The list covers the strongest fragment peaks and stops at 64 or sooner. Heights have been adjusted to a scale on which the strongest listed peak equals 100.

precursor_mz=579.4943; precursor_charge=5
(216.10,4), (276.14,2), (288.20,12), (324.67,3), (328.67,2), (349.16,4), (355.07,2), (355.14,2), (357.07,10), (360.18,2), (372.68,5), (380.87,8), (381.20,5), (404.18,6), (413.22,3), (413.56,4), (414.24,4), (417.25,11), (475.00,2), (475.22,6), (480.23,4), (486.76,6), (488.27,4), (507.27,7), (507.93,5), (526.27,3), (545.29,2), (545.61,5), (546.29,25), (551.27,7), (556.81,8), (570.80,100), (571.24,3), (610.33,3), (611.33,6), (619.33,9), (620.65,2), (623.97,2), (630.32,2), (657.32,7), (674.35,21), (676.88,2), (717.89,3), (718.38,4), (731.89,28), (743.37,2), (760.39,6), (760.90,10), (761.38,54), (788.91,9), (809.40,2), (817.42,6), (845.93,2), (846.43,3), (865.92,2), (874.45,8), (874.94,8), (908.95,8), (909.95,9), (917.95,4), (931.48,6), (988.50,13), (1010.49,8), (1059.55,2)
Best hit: RHGEAPAPRPAPPQGGGGGSAGGLSQEELR - 99%
Modified residues: none
Monoisotopic mass: 2892.4339 Da
Mass error: +0.4 ppm
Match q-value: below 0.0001
Species: Caulobacter vibrioides
Precursor neutral mass: 2892.435 Da
Order taken from the database: R1-E4, P8-R9, P10-A11, P13-Q14, G19-S20, L29-R30
Annotated peaks: 216.10 -> internal SQ; 276.14 -> b5^2+; 288.20 -> y2; 324.67 -> b6^2+; 328.67 -> y5-H2O^2+; 360.18 -> b7^2+; 372.68 -> y6-NH3^2+; 380.87 -> b11^3+; 381.20 -> y6^2+; 413.22 -> b12^3+; 417.25 -> y3; 480.23 -> b4; 486.76 -> b9^2+; 488.27 -> b14^3+; 507.27 -> b15^3+; 526.27 -> b16^3+; 545.29 -> b17^3+; 546.29 -> y4; 551.27 -> b5; 570.80 -> b11^2+; 610.33 -> b12-H2O^2+; 619.33 -> b12^2+; 630.32 -> b6-H2O; 657.32 -> y5-NH3; 674.35 -> y5; 731.89 -> b14^2+; 743.37 -> y6-H2O; 760.39 -> b15^2+; 761.38 -> y6; 788.91 -> b16^2+; 817.42 -> b17^2+; 845.93 -> b18^2+; 846.43 -> b18^2+ isotope; 865.92 -> b19-NH3^2+; 908.95 -> b20-H2O^2+; 917.95 -> b20^2+; 931.48 -> y8; 988.50 -> y9; 1010.49 -> b23^2+; 1059.55 -> y10

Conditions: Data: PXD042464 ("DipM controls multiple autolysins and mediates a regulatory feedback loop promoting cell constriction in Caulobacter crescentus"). Taxonomy: Caulobacter vibrioides. Protein digestion was performed with trypsin. For these measurements the instrument was Q Exactive Plus and fragmentation was done by HCD.